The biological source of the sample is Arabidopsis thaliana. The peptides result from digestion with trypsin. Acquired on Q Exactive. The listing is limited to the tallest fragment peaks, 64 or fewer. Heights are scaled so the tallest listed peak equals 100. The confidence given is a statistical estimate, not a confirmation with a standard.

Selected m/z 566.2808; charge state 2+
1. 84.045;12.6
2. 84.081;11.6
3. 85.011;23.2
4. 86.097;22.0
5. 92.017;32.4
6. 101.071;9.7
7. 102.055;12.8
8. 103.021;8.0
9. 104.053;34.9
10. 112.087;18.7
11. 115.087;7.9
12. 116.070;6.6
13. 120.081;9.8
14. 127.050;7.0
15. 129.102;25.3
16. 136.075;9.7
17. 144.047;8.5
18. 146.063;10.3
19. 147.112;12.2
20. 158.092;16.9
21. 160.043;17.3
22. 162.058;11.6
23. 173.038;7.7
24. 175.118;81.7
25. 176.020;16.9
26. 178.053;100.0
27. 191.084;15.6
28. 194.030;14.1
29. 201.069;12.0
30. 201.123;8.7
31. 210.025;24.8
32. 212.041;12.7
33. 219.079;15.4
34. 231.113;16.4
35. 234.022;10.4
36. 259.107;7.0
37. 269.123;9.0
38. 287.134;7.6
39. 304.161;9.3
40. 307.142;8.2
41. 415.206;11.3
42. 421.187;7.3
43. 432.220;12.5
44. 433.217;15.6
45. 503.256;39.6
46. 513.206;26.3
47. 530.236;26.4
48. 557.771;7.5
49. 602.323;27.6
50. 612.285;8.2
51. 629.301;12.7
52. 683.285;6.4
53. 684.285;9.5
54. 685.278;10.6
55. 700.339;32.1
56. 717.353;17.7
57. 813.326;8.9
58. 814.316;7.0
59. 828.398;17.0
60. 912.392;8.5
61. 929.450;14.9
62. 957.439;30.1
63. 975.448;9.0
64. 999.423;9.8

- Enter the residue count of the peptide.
  Residues: 9.

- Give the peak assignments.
  175.12 y1 +R | 304.16 y2 +E | 432.22 y3 +Q | 503.26 y4 +A | 602.32 y5 +V | 717.35 y6 +D | 259.11 b2 +(pyro)-QF | 415.21 b3 +R | 530.24 b4 +D | 629.30 b5 +V | 700.34 b6 +A | 828.40 b7 +Q | 957.44 b8 +E | 158.09 y1-NH3 | 287.13 y2-NH3 | 513.21 b4-NH3 | 84.05 a1 | 231.11 a2 | 929.45 a8 | 557.77 parent-NH3++ | 101.07 imm Q | 102.06 imm E | 112.09 imm R-NH3 | 120.08 imm F

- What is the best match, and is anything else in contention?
  (pyro)-QFRDVAQER
Conf.: confident

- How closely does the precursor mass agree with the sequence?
  The expected m/z is 566.2807, making the error +0.2 ppm.